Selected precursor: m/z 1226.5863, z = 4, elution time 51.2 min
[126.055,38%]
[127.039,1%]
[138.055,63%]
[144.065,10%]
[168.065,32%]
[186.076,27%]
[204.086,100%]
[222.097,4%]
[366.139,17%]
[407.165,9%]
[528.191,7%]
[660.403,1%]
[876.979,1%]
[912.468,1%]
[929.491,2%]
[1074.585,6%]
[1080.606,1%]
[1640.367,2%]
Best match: unassigned
Neutral mass: 4902.316 Da

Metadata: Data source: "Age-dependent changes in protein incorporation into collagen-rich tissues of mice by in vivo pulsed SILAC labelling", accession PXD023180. Sample from Mus musculus. Sample details: treatment: pulsed SILAC heavy lysine diet. The proteins had been digested by trypsin. Fragmentation = HCD.